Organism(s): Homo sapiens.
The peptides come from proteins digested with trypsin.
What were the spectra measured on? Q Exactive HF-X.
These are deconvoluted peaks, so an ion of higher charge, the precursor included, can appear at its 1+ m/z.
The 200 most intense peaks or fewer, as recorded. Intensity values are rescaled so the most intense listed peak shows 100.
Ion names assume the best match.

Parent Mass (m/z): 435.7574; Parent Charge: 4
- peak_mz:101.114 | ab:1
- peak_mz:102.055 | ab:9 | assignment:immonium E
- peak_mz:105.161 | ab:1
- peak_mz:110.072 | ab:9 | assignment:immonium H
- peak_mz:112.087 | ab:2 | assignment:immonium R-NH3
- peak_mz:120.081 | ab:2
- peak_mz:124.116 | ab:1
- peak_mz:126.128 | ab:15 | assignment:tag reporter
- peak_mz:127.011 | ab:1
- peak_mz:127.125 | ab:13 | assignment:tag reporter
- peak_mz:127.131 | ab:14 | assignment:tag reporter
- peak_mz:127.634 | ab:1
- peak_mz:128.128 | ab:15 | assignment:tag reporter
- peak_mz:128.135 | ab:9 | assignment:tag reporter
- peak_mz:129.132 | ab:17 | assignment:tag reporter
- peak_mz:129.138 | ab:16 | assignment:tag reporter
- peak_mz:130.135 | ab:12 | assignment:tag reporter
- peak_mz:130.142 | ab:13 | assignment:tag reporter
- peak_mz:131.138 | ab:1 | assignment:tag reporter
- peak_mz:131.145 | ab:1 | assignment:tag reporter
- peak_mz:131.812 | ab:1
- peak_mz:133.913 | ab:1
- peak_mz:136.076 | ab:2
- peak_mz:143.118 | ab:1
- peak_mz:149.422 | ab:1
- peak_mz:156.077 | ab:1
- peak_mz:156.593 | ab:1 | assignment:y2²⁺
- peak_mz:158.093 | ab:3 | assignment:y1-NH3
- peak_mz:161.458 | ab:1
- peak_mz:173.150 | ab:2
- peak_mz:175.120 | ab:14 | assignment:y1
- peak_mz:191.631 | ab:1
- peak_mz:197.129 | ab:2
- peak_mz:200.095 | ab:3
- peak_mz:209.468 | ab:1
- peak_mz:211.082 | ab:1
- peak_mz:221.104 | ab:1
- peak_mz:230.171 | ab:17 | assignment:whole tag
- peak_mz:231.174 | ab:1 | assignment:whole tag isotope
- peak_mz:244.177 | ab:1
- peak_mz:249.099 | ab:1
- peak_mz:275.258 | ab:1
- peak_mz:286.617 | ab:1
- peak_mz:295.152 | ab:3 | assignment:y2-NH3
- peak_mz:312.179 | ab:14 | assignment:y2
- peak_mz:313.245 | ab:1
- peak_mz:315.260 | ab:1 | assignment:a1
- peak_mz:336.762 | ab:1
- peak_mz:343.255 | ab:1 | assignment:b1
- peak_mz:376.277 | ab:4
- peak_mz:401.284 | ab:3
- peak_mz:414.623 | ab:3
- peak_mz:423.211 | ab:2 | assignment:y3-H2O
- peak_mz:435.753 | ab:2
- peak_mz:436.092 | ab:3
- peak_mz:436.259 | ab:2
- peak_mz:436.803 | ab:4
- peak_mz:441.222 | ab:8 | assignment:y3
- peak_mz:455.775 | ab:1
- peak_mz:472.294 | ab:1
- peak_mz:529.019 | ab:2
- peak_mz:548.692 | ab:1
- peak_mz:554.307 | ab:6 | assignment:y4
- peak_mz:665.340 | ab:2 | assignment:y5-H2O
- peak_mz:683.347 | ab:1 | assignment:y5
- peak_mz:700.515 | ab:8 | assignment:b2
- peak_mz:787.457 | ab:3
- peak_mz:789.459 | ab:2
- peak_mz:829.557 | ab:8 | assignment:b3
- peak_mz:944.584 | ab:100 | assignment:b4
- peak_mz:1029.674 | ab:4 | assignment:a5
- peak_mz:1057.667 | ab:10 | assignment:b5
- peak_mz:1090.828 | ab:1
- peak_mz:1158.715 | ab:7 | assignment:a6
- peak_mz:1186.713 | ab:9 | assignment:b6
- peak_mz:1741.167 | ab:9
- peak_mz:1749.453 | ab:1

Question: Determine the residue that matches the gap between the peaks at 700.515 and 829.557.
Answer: Gap: 129.042 | Match: glutamate (E) | Residue mass: 129.043

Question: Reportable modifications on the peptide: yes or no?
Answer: Yes, it is modified: a TMT 6/10/11-plex tag on the N-terminus and a TMT 6/10/11-plex tag on K2.

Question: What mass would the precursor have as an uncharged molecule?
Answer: That works out to 1739.000 Da: (m/z − 1.00728) × 4.

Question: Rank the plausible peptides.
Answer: (+229.16)-LK(+229.16)EDLEIEHR (prob. 99%)

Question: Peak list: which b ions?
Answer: b1, b2, b3, b4, b5 and b6.

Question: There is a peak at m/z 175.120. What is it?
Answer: m/z 175.120, ion y1, the last residue (R), charge 1+.

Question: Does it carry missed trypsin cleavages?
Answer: Uncut after K2; total 1.